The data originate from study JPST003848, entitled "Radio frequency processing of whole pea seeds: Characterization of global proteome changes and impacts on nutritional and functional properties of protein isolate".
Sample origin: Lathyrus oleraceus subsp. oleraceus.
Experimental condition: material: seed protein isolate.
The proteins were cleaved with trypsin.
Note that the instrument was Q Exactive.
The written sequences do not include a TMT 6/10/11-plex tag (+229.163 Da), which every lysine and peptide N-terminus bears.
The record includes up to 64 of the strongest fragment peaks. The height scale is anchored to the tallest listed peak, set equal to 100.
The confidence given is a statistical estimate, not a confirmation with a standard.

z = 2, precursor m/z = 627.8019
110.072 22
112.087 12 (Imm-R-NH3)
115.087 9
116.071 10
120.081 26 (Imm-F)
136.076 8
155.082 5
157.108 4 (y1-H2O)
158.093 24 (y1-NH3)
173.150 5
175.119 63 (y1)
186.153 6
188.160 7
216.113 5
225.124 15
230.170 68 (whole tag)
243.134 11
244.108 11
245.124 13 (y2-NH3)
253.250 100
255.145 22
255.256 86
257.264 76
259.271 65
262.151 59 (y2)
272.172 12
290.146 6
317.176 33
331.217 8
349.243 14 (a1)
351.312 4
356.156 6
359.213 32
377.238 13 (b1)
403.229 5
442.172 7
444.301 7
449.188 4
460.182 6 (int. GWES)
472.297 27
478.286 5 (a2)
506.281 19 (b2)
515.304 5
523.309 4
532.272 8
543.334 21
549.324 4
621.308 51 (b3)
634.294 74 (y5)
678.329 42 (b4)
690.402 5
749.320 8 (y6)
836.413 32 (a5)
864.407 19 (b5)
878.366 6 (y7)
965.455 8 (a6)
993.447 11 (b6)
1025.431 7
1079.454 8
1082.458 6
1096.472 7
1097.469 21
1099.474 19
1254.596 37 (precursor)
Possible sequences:
1) FEDGWESR [99%]
PTMs: only the fixed ones; Molecular formula: C53[13C]4H80N13[15N]O18; Precursor mass error: +1.0 ppm; Share of listed intensity explained: 46%; Cleavages seen: 7 of 7; From protein: Calreticulin (KIW84_064128, A0A9D4WAS3); Precursor neutral mass: 1253.589 Da; Stretches of unproven order: none